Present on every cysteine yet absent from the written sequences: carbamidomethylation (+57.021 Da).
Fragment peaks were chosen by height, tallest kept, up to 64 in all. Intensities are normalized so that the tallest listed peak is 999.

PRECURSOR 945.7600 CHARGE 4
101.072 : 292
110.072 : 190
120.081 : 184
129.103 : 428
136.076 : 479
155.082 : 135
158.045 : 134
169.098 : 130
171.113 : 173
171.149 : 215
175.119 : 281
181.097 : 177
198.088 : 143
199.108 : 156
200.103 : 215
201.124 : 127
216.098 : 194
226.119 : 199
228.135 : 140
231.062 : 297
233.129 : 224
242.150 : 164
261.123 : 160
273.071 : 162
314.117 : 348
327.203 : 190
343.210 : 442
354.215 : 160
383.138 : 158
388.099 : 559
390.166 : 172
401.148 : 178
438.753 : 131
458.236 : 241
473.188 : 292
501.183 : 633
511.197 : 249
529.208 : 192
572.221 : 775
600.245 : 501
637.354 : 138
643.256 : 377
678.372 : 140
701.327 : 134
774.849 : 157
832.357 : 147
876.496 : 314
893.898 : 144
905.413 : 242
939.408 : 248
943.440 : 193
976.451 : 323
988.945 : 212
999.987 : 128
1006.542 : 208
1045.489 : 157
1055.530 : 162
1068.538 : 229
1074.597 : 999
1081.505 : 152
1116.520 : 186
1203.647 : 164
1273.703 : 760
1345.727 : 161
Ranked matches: {"VVQAASATLPTVPQKPSQNFQIQAAEPTPTQVYIR selected as M+1": "55%"}
Assignments: imm. Q (101.072); imm. F (120.081); imm. Y (136.076); a2+ (171.149); y1+ (175.119); b3+ (327.203); y7++ (438.753); y7+ (876.496); y9+ (1074.597); y10+ (1203.647)

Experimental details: Species: Homo sapiens. Experimental condition: material: peripheral blood mononuclear cells; treatment: inflammatory stimulation plus dexamethasone; extract: nuclear proteins; method: Q Exactive LC-MS/MS. Protease: trypsin. The peptide ions were fragmented by HCD.